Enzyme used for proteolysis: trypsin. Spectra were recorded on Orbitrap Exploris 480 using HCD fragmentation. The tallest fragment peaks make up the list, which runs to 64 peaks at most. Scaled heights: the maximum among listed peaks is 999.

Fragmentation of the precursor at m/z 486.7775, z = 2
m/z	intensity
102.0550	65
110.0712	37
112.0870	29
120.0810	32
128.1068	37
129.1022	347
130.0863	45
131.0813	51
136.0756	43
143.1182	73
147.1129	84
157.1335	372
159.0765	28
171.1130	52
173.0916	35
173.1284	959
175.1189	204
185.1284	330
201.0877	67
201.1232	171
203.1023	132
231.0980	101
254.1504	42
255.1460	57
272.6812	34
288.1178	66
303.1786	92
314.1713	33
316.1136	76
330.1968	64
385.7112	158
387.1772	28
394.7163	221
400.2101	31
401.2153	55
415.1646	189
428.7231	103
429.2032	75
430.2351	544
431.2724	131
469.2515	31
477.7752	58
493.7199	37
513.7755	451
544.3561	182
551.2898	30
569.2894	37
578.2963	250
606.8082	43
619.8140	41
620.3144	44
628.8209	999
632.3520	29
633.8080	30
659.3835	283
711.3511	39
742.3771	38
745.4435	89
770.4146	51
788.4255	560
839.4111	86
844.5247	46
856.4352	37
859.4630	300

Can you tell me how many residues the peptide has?
8 residues long.

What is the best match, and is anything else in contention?
LAEDLKQR
Assignment confidence: almost certain

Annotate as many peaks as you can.
102.0550 E immonium, 112.0870 R-NH3 immonium, 157.1335 a2, 173.0916 internal AE-CO, 175.1189 y1, 185.1284 b2, 201.0877 internal AE, 272.6812 y4 2+, 303.1786 y2, 314.1713 b3, 316.1136 internal AED, 330.1968 y5 2+, 385.7112 y6-H2O 2+, 394.7163 y6 2+, 430.2351 y7 2+, 431.2724 y3, 477.7752 precursor-H2O 2+, 544.3561 y4, 659.3835 y5, 770.4146 y6-H2O, 788.4255 y6, 859.4630 y7

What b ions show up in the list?
b2 and b3.

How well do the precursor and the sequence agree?
The mass error is +0.5 ppm, as the calculated m/z is 486.7773.